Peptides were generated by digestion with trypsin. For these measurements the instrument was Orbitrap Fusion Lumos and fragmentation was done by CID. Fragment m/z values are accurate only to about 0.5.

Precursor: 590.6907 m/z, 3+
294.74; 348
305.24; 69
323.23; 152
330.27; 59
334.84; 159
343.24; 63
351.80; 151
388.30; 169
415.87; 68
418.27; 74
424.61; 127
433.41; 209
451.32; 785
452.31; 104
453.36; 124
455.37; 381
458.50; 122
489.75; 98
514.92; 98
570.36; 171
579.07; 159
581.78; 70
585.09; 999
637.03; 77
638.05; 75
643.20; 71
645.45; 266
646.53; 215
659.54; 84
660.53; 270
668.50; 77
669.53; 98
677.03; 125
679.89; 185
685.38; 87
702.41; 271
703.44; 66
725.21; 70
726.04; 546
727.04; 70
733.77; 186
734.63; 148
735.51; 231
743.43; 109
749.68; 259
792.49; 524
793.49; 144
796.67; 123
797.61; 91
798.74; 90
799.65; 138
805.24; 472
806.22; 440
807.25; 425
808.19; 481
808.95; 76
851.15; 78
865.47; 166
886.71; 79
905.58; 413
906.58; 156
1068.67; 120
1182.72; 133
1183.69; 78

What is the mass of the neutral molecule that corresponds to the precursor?
1769.050 Da, the result of (m/z minus 1.00728) times 3.

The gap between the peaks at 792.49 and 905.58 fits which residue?
The difference is 113.09, which corresponds to leucine or isoleucine (L/I), residue mass 113.08.

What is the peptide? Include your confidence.
1. [TMTpro]-IGGLFIYNHK[TMTpro]: secure

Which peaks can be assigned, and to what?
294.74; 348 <y2++>
305.24; 69 <unassigned>
323.23; 152 <unassigned>
330.27; 59 <unassigned>
334.84; 159 <unassigned>
343.24; 63 <unassigned>
351.80; 151 <y3++>
388.30; 169 <unassigned>
415.87; 68 <unassigned>
418.27; 74 <b1>
424.61; 127 <unassigned>
433.41; 209 <unassigned>
451.32; 785 <y1>
452.31; 104 <y1 13C>
453.36; 124 <b6++>
455.37; 381 <unassigned>
458.50; 122 <unassigned>
489.75; 98 <y5++>
514.92; 98 <unassigned>
570.36; 171 <y2-H2O>
579.07; 159 <unassigned>
581.78; 70 <unassigned>
585.09; 999 <unassigned>
637.03; 77 <unassigned>
638.05; 75 <unassigned>
643.20; 71 <unassigned>
645.45; 266 <b4>
646.53; 215 <unassigned>
659.54; 84 <unassigned>
660.53; 270 <b9++>
668.50; 77 <unassigned>
669.53; 98 <unassigned>
677.03; 125 <y9++>
679.89; 185 <unassigned>
685.38; 87 <y3-NH3>
702.41; 271 <y3>
703.44; 66 <y3 13C>
725.21; 70 <unassigned>
726.04; 546 <unassigned>
727.04; 70 <unassigned>
733.77; 186 <unassigned>
734.63; 148 <unassigned>
735.51; 231 <unassigned>
743.43; 109 <unassigned>
749.68; 259 <unassigned>
792.49; 524 <b5>
793.49; 144 <b5 13C>
796.67; 123 <unassigned>
797.61; 91 <unassigned>
798.74; 90 <unassigned>
799.65; 138 <unassigned>
805.24; 472 <unassigned>
806.22; 440 <unassigned>
807.25; 425 <unassigned>
808.19; 481 <unassigned>
808.95; 76 <unassigned>
851.15; 78 <unassigned>
865.47; 166 <y4>
886.71; 79 <unassigned>
905.58; 413 <b6>
906.58; 156 <b6 13C>
1068.67; 120 <b7>
1182.72; 133 <b8>
1183.69; 78 <b8 13C>